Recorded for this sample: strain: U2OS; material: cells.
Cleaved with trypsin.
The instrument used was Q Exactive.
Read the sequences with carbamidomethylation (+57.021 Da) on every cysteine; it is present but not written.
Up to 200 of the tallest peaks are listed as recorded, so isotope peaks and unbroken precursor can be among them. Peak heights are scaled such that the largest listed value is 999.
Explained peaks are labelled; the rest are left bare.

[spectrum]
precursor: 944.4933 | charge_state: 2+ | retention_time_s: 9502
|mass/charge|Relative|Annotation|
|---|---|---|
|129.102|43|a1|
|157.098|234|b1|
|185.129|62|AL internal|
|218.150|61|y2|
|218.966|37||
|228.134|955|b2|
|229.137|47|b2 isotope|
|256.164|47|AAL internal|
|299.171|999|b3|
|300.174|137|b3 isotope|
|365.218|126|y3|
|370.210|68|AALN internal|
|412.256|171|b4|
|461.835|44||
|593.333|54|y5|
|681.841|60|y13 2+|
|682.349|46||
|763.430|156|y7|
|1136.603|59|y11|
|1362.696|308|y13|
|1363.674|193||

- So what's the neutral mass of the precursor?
  1886.972 Da, which is the difference m/z − 1.00728 multiplied by 2.

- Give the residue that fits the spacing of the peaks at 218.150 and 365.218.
  The gap equals 147.068 and corresponds to phenylalanine (F), which has a residue mass of 147.068.

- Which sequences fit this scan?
  [Carbamyl]-LAALNPESNTAGLDIFAK
Estimated confidence: 0.90
Close rivals: none

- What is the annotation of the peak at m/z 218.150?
  You are looking at y2 at m/z 218.150, which corresponds to the last 2 residues (AK), charge 1+.

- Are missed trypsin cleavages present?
  Count: 0.

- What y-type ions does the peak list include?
  y2, y3, y5, y7, y11 and y13.